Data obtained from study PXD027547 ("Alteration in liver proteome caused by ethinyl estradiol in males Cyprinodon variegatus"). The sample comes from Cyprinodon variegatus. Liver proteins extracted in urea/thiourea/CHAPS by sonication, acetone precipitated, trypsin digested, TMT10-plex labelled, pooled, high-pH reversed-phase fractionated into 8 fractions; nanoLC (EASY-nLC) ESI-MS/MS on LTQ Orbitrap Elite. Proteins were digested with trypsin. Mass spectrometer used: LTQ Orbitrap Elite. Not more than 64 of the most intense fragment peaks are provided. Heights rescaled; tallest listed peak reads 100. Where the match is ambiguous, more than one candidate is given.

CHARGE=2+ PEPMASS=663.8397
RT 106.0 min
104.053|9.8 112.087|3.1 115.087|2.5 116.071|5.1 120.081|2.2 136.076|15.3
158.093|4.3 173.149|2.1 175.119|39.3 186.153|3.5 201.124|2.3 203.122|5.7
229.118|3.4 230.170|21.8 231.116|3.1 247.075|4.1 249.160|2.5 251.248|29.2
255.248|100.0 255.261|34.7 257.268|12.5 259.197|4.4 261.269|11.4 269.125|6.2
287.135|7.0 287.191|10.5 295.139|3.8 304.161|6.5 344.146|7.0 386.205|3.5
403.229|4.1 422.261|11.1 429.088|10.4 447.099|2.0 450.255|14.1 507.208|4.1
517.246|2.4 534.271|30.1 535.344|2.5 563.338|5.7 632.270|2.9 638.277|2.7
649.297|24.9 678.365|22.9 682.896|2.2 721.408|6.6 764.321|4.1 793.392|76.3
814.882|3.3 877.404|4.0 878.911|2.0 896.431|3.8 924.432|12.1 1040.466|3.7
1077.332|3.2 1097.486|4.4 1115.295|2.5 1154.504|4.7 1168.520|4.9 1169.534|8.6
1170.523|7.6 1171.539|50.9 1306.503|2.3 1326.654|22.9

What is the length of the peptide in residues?
The peptide is 9 residues long.

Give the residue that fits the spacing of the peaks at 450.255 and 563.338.
Observed 113.083, residue mass 113.084, matched to leucine or isoleucine (L/I).

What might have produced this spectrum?
  [TMT6plex]-GYLDDMVER (confidence 90%)

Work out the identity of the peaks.
104.053: imm(M)
112.087: imm(R-NH3)
136.076: imm(Y)
158.093: y_1-NH3
175.119: y_1
201.124: int. LD-CO
203.122: int. MV-CO
229.118: int. LD
230.170: cleaved tag
231.116: int. MV
247.075: int. DM
259.197: a_1
287.135: y_2-NH3
287.191: b_1
304.161: y_2
344.146: int. LDD
386.205: y_3-NH3
403.229: y_3
422.261: a_2
450.255: b_2
507.208: int. YLDD
517.246: y_4-NH3
534.271: y_4
535.344: a_3
563.338: b_3
632.270: y_5-NH3
649.297: y_5
678.365: b_4
764.321: y_6
793.392: b_5
877.404: y_7
924.432: b_6
1040.466: y_8
1326.654: parent

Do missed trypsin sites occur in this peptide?
None were missed.